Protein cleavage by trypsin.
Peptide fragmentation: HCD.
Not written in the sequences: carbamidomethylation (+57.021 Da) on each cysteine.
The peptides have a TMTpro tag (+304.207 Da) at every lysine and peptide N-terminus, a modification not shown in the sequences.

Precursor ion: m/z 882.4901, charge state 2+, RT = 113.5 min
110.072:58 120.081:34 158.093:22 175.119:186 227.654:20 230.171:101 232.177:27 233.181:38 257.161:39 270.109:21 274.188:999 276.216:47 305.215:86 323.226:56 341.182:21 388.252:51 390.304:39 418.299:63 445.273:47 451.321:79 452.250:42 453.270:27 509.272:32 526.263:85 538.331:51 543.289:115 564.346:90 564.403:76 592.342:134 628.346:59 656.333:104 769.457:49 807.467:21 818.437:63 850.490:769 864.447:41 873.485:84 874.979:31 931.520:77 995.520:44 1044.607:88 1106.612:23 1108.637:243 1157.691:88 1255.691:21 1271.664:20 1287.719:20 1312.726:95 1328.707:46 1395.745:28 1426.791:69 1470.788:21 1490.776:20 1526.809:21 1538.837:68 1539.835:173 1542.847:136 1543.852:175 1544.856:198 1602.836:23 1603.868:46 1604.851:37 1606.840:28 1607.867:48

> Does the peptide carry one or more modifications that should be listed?
Reportable modification: yes; oxidation on M1.

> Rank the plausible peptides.
M[Oxidation]GFPEIILPGDVR 0.99

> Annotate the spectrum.
274.19 → y2+
850.49 → prec-CH4SO++
1108.64 → y10+
175.12 → y1+
592.34 → b3-CH4SO+
543.29 → y5+
1312.73 → y12+
1157.69 → b8-CH4SO+
1044.61 → b7-CH4SO+
305.22 → whole tag
526.26 → y5-NH3+
873.49 → prec-H2O++
931.52 → b6-CH4SO+
1426.79 → b11-CH4SO+
818.44 → b5-CH4SO+
769.46 → y7+
445.27 → b2-CH4SO+
995.52 → b6+
452.25 → b1+
257.16 → y2-NH3+
120.08 → immonium F
509.27 → b2+
453.27 → internal-PEII
158.09 → y1-NH3+
270.11 → internal-PGD
1490.78 → b11+

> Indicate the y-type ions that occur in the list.
y1, y2, y5, y7, y10 and y12.

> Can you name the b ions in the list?
b1, b2, b6 and b11.

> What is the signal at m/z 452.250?
The m/z 452.250 peak is b1+, meaning the first residue (M), charge 1+.

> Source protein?
Dedicator of cytokinesis protein 5 (DOCK5, Q9H7D0, Homo sapiens), residues 431 to 443.